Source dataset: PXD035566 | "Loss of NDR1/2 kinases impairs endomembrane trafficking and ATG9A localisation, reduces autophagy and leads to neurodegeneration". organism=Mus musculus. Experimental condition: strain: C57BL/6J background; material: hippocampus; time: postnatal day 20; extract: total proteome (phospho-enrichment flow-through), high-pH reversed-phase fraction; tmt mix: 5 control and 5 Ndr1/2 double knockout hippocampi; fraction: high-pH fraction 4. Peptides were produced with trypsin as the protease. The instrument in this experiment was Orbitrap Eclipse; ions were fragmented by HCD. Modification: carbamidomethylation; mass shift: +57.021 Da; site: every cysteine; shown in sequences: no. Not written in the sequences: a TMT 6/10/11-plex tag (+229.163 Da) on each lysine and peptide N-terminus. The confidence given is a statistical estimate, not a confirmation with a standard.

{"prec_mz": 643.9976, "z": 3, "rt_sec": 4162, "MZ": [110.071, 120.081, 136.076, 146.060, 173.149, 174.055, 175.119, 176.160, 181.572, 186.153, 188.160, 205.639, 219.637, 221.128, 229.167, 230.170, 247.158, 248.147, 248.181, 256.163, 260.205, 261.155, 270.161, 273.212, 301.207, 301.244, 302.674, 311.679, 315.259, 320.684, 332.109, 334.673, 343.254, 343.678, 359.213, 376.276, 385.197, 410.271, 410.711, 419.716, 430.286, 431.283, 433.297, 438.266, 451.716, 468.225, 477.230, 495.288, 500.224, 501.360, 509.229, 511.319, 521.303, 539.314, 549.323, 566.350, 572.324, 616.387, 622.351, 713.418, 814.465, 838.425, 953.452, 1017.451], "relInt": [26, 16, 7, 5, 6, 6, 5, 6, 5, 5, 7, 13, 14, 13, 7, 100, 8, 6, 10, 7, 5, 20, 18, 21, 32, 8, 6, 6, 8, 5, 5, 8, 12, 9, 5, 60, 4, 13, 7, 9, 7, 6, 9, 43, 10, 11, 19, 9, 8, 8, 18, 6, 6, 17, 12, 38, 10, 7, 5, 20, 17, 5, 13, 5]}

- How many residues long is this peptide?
  Peptide length = 12 residues.

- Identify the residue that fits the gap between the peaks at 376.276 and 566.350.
  The gap is 190.074, which matches tryptophan (W) with oxidation to kynurenine, residue mass 190.074.

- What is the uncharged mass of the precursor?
  1928.971 Da, which is the difference m/z − 1.00728 multiplied by 3.

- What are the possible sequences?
  AHTM[Oxidation]TDDVTFW[Trp->Kynurenin]K
Probability: 0.90

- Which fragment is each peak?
  immonium H at 110.071, immonium F at 120.081, b2²⁺ at 219.637, tag ion at 230.170, b3-H2O²⁺ at 261.155, b3²⁺ at 270.161, a1 at 273.212, b1 at 301.207, int TDD at 332.109, b4-H2O²⁺ at 334.673, b4²⁺ at 343.678, y1 at 376.276, b5-H2O²⁺ at 385.197, a2 at 410.271, b2 at 438.266, b6²⁺ at 451.716, b7-H2O²⁺ at 500.224, b7²⁺ at 509.229, a3 at 511.319, b3-H2O at 521.303, b3 at 539.314, y2-NH3 at 549.323, y2 at 566.350, b4-CH4SO at 622.351, y3 at 713.418, y4 at 814.465, b6-CH4SO at 838.425, b7-CH4SO at 953.452, b7 at 1017.451

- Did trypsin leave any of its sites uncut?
  No.

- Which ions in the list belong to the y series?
  y1, y2, y3 and y4.

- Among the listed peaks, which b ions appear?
  b1, b2, b3, b4, b6 and b7.

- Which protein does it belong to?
  Clathrin heavy chain 1 (Cltc, Q68FD5), residues 101 to 112; it is shared, with other genes numbering 1.